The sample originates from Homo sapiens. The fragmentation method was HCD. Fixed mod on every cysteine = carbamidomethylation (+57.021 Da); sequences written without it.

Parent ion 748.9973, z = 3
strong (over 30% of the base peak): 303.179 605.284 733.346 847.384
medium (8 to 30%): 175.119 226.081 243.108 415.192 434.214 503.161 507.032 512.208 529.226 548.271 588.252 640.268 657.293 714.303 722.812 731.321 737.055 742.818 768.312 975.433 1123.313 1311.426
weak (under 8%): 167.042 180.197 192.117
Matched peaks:
  175.119 y1 +R
  303.179 y2 +Q
  434.214 y3 +M
  548.271 y4 +N
  605.284 y5 +G
  733.346 y6 +Q
  847.384 y7 +N
  975.433 y8 +Q
  722.812 y13^2
  415.192 b4
  529.226 b5 +N
  657.293 b6 +Q
  588.252 y5-NH3
  714.303 y13-NH3^2
  742.818 y14-NH3^2
  512.208 b5-NH3
  640.268 b6-NH3
  243.108 internal QN
Ranking:
* ASQQNQSGPSGNNQNQGNMQR | confident, 99%
Molecular formula: C84H137N35O36S; Theoretical neutral mass: 2243.9686 Da; Error: +0.6 ppm; Share of listed intensity explained: 81%; Bonds covered: 12 of 20; Species: Homo sapiens; Neutral mass: 2243.970 Da; Order not shown by the fragments: A1-Q4, S7-G8, P9-N13